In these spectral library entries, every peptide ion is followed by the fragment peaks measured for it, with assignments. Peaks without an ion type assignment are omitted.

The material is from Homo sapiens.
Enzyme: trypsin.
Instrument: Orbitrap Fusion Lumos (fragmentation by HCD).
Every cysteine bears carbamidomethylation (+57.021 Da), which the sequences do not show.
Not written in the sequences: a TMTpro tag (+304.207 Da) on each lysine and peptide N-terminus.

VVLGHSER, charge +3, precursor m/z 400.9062
110.071 (40) Imm-H
158.092 (5) y1-NH3
167.093 (7) internal GH-CO
175.119 (30) y1
189.087 (4) internal SE-CO
195.087 (20) internal GH
217.082 (3) internal SE
225.098 (5) internal HS
255.624 (6) y4-H2O²⁺
264.109 (3) internal GHS-H2O
264.630 (16) y4²⁺
282.119 (6) internal GHS
284.135 (3) y5-H2O²⁺
293.140 (7) y5²⁺
304.161 (5) y2
305.214 (17) intact tag
308.171 (4) internal LGH
354.140 (2) internal HSE
373.182 (3) y3-H2O
374.167 (4) y3-NH3
376.288 (29) a1
391.193 (40) y3
395.203 (2) internal LGHS
404.283 (100) b1
411.161 (2) internal GHSE
475.356 (6) a2
503.351 (50) b2
510.242 (2) y4-H2O
511.225 (4) y4-NH3
528.251 (12) y4
567.263 (3) y5-H2O
568.247 (4) y5-NH3
585.273 (46) y5
616.435 (5) b3
673.456 (7) b4
681.332 (2) y6-NH3
698.356 (20) y6
780.399 (2) y7-NH3
797.424 (13) y7
Confidence in the match: near certain

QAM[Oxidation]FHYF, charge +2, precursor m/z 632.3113
110.071 (100) Imm-H
120.081 (18) Imm-F
136.076 (18) Imm-Y
257.140 (17) internal FH-CO
273.135 (12) internal HY-CO
285.135 (7) internal FH
301.129 (13) internal HY
305.214 (3) intact tag
329.150 (10) y2
405.279 (3) a1
433.273 (19) b1
448.198 (4) y3-H2O
466.208 (14) y3
468.240 (20) b5²⁺
476.316 (3) a2
504.310 (37) b2
549.772 (3) b6²⁺
587.348 (38) b3-CH4SO
600.312 (14) parent-CH4SO²⁺
613.277 (3) y4
651.346 (52) b3
734.416 (65) b4-CH4SO
767.351 (2) y6-CH4SO
770.419 (17) a4
798.414 (54) b4
831.350 (2) y6
871.475 (6) b5-CH4SO
907.478 (2) a5
935.473 (3) b5
Confidence in the match: near certain